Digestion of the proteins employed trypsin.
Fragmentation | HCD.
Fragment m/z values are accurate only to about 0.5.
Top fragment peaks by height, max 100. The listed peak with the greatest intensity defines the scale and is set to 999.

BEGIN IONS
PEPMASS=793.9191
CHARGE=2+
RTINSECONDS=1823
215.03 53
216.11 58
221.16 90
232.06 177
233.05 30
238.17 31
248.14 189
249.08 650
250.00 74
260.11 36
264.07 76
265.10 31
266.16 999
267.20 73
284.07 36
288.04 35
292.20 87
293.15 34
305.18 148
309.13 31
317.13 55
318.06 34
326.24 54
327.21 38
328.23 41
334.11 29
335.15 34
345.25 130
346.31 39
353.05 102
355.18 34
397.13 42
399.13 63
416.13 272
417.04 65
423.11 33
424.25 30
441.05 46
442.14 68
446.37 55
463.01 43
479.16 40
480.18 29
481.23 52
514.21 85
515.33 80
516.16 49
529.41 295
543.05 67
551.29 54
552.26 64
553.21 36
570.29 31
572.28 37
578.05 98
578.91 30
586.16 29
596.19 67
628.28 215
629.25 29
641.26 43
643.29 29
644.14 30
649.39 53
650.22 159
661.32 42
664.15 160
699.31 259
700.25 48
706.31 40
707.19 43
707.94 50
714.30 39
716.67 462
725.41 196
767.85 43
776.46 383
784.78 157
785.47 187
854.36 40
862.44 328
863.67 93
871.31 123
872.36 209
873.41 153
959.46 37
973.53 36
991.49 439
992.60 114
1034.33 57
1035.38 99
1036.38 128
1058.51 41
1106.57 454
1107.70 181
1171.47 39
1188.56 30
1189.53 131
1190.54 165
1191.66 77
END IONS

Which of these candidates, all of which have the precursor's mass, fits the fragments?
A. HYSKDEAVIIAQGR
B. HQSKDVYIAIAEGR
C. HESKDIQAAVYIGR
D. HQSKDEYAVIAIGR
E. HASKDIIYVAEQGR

D, namely HQSKDEYAVIAIGR.

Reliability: 99%
Fragment matches:
| m/z | ion |
|---|---|
| 266.16 | b(2) |
| 249.08 | b(2)-NH3 |
| 1106.57 | y(10) |
| 991.49 | y(9) |
| 862.44 | y(8) |
| 529.41 | y(5) |
| 416.13 | y(4) |
| 699.31 | y(7) |
| 628.28 | y(6) |
| 725.41 | b(6) or y(13)^2+ |
| 248.14 | b(2)-H2O |
| 1107.70 | y(10) 13C |
| 232.06 | y(2) |
| 784.78 | prec-H2O^2+ |
| 345.25 | y(3) |
| 871.31 | b(7)-NH3 |
| 992.60 | y(9) 13C |
| 353.05 | b(3) |
| 596.19 | b(5) |
| 417.04 | y(4) 13C |
| 399.13 | y(4)-NH3 |
| 215.03 | y(2)-NH3 |
| 481.23 | b(4) |
| 700.25 | y(7) 13C |
| 707.19 | b(6)-H2O |
| 1058.51 | b(9) |
| 328.23 | y(3)-NH3 |
| 1171.47 | b(10) |
| 959.46 | b(8) |
| 973.53 | y(9)-H2O |
| 335.15 | b(3)-H2O |
| 238.17 | a(2) |
| 629.25 | y(6) 13C |